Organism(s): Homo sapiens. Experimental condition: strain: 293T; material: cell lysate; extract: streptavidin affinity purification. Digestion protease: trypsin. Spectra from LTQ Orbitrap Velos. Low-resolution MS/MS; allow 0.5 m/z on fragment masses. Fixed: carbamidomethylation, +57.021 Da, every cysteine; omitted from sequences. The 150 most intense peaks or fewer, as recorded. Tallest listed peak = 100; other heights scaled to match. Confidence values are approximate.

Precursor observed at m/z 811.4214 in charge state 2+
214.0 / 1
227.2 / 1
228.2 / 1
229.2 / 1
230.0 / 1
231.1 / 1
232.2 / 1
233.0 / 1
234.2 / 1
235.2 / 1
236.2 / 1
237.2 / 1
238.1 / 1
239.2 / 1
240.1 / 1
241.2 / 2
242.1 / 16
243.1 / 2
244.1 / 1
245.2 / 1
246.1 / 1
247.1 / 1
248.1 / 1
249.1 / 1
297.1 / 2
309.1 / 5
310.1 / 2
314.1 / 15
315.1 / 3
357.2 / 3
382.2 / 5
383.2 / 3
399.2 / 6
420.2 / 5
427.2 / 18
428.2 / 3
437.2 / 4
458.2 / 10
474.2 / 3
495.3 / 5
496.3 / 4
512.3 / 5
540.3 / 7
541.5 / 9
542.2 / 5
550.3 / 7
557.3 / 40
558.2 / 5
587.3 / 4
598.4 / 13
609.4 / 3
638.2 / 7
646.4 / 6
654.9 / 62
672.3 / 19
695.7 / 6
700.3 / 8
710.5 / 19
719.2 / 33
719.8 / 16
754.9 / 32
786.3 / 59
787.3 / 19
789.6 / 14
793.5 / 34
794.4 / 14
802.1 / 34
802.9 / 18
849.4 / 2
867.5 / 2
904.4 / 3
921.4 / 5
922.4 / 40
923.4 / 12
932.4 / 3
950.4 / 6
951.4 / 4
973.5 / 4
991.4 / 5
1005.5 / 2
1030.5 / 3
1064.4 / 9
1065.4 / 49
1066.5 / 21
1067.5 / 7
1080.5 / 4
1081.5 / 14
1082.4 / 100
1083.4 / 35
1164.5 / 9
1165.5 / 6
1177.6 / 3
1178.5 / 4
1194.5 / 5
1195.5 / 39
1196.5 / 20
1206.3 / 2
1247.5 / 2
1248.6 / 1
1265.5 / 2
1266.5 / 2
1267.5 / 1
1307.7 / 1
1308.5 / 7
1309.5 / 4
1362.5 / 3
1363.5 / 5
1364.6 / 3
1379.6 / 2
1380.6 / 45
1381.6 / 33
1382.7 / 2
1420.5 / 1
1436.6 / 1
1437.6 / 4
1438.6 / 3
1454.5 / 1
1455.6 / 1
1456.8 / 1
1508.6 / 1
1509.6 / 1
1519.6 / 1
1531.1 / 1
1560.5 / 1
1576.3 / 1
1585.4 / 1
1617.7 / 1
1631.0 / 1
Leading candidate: IAELLCK(+8)NDVTDGR(+10)
Confidence: almost certain
Mods: a heavy SILAC label on K7 and a heavy SILAC label on R14
Precursor mass error: +1.4 ppm
Intensity explained: 78%
Order taken from the database: A2-E3, G13-R14
What each peak is: 242.1 = y(2) | 297.1 = b(3)-NH3 | 314.1 = b(3) | 357.2 = y(3) | 399.2 = a(4) | 427.2 = b(4) | 428.2 = b(4) 13C | 458.2 = y(4) | 512.3 = a(5) | 540.3 = b(5) | 541.5 = y(9)++ | 557.3 = y(5) | 558.2 = y(5) 13C | 598.4 = y(10)++ | 654.9 = y(11)++ | 672.3 = y(6) or a(6) | 700.3 = b(6) | 710.5 = y(12)-H2O++ or b(13)-H2O++ | 719.2 = y(12)++ or b(13)++ | 754.9 = y(13)++ | 786.3 = y(7) | 787.3 = y(7) 13C | 802.1 = precursor-H2O++ | 904.4 = y(8)-H2O | 922.4 = y(8) | 923.4 = y(8) 13C | 932.4 = b(8)-H2O | 950.4 = b(8) | 951.4 = b(8) 13C | 1064.4 = y(9)-H2O | 1065.4 = b(9) | 1066.5 = b(9) 13C | 1082.4 = y(9) | 1083.4 = y(9) 13C | 1164.5 = b(10) | 1165.5 = b(10) 13C | 1177.6 = y(10)-H2O | 1178.5 = y(10)-NH3 | 1195.5 = y(10) | 1196.5 = y(10) 13C | 1265.5 = b(11) | 1308.5 = y(11) | 1309.5 = y(11) 13C | 1362.5 = b(12)-H2O | 1363.5 = b(12)-NH3 | 1364.6 = b(12)-NH3 13C | 1380.6 = b(12) | 1381.6 = b(12) 13C